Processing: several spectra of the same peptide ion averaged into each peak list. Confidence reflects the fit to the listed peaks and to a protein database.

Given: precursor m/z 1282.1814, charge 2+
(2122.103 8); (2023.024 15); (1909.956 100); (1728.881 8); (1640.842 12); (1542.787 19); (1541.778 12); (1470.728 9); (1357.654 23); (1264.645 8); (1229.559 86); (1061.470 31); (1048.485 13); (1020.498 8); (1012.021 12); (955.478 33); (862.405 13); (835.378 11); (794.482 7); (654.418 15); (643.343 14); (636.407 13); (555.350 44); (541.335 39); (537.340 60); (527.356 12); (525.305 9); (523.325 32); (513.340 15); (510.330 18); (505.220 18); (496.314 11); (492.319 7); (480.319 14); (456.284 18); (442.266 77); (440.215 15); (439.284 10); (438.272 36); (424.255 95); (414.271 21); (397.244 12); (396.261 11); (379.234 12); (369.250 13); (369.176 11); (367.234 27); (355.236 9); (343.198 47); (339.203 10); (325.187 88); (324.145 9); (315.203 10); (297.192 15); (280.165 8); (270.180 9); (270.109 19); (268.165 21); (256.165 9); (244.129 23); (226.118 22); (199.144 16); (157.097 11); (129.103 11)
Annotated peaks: {"y3": 505.220, "y7": 835.378, "y9": 1061.470, "y11": 1229.559, "y12": 1357.654, "y13": 1470.728, "y14": 1541.778, "y15": 1640.842, "y18": 1909.956, "y18^2": 955.478, "y19": 2023.024, "y19^2": 1012.021, "y20": 2122.103, "b2": 157.097, "b3": 244.129, "b4": 343.198, "b5": 442.266, "b6": 541.335, "b7": 654.418, "b3-18": 226.118, "b4-18": 325.187, "b5-18": 424.255, "b6-18": 523.325, "b7-18": 636.407, "a2": 129.103, "a4": 315.203, "a5": 414.271, "a6": 513.340, "int VV": 199.144, "int LPG": 268.165, "int PGD": 270.109, "int KPA": 297.192, "int HW": 324.145, "int VLPG": 367.234, "int PGDV": 369.176, "int PGDVA": 440.215, "y14 13C": 1542.787}
Top candidate: GVSVVVLPGDVALKPAPEGATTHWY
Reliability: 99%
Lower-ranked matches: none
Mods: none
Theoretical neutral mass: 2562.3482 Da
Intensity explained: 72%
Bonds covered: 14 of 24

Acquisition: The material is from Escherichia coli. The experiment used HCD for fragmentation.